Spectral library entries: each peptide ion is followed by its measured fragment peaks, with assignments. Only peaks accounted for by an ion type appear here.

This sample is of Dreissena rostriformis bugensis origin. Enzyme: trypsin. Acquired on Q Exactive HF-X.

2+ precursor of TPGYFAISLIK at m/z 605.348
120.081 100 Imm-F
129.102 68 y1-H2O
130.086 37 y1-NH3
136.076 73 Imm-Y
147.113 74 y1
155.082 73 int PG
171.113 86 a2
173.128 22 int IS-CO
199.108 46 b2
201.124 29 int IS
256.129 50 b3
260.197 46 y2
318.145 34 int PGY
368.159 18 int GYF
373.280 17 y3
460.312 42 y4
536.252 26 int PGYFA
554.824 41 y10++
573.394 27 y5
644.433 54 y6
791.504 69 y7
954.566 30 y8
1011.584 62 y9
Confidence in the match: confident, 99%

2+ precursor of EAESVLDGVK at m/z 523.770
102.055 62 a1
129.102 100 y1-H2O
130.086 25 y1-NH3
147.113 61 y1
173.092 47 a2
183.076 43 b2-H2O
201.086 18 b2
303.202 57 y3
312.117 20 b3-H2O
418.228 38 y4
531.312 80 y5
630.386 26 y6
717.411 58 y7
846.461 23 y8
Confidence in the match: confident, 99%

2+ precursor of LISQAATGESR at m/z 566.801
101.071 9 Imm-Q
102.055 12 Imm-E
175.119 25 y1
199.181 69 a2
201.124 11 int IS
216.098 18 int SQ
227.176 21 b2
262.152 14 y2
287.135 11 int SQA
448.218 10 y4
549.263 24 y5
620.299 37 y6
691.336 49 y7
819.397 14 y8
889.406 7 y9-NH3
906.428 100 y9
Confidence in the match: confident, 99%